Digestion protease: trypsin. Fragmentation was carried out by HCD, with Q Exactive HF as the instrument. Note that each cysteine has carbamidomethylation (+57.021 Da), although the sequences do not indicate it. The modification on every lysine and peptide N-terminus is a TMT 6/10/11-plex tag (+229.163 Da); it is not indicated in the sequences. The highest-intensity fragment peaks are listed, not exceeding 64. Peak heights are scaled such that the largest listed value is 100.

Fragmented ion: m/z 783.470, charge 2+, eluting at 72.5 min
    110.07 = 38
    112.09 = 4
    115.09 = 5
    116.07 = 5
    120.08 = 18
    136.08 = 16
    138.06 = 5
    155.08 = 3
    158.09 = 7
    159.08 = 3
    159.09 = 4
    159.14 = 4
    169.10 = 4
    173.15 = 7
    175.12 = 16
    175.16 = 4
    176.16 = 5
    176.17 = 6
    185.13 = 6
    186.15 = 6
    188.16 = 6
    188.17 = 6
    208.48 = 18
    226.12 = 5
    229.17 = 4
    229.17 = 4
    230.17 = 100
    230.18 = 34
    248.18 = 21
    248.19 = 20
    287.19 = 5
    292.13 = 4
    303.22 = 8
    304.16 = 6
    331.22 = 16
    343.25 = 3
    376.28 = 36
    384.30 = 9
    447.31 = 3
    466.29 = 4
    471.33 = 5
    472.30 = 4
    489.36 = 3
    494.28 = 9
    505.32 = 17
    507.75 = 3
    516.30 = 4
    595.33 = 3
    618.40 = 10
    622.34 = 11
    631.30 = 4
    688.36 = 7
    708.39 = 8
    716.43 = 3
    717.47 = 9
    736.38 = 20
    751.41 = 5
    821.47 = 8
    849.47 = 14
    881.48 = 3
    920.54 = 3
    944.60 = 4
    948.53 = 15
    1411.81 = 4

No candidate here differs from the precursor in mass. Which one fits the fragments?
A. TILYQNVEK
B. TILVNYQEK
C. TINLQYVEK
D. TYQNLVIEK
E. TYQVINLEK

D
For the b and y ions, the match counts are 3 for A, 3 for B, 3 for C, 11 for D and 8 for E.

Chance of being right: 99%
Explained peaks: y(1) (376.28); y(2) (505.32); y(3) (618.40); y(4) (717.47); y(6) (944.60); b(1) (331.22); b(2) (494.28); b(3) (622.34); b(4) (736.38); b(5) (849.47); b(6) (948.53); a(1) (303.22); a(2) (466.29); a(4) (708.39); a(5) (821.47); a(6) (920.54); Y immonium (136.08); whole tag (230.17)